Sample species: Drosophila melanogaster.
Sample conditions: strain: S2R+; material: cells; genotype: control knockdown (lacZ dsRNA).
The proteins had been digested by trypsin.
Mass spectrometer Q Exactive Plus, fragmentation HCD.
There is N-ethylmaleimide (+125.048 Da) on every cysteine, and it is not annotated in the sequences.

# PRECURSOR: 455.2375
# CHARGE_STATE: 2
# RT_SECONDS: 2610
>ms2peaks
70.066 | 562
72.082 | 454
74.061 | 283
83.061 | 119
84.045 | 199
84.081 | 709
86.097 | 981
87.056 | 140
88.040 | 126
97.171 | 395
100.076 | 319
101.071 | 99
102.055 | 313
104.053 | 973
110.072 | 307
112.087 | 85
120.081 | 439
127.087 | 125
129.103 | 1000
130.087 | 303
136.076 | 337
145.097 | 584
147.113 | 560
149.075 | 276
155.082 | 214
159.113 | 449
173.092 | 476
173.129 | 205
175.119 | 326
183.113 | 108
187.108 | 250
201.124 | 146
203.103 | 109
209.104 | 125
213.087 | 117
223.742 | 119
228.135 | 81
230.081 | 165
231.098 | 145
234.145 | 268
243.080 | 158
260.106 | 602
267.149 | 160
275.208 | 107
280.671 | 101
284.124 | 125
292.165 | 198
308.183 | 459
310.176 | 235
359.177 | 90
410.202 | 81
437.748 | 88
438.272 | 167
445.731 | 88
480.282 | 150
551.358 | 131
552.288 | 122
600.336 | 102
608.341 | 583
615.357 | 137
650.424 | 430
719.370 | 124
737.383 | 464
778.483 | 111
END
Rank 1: ATEGAGLYK, confident, 98%
Chemical formula: C40H64N10O14 | Calculated monoisotopic mass: 908.4603 Da | Precursor mass error: +0.1 ppm | Share of listed intensity explained: 44% | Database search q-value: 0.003 | Observed mass: 908.460 Da
Annotated peaks: 74.06 [T immonium], 84.05 [E-H2O immonium], 84.08 [K-NH3 immonium], 86.10 [L/I immonium], 102.06 [E immonium], 129.10 [y1-H2O], 130.09 [y1-NH3], 136.08 [Y immonium], 145.10 [a2], 147.11 [y1], 155.08 [b2-H2O], 173.09 [b2], 284.12 [b3-H2O], 292.17 [y2-H2O], 310.18 [y2], 480.28 [y4], 608.34 [y6], 719.37 [y7-H2O], 737.38 [y7]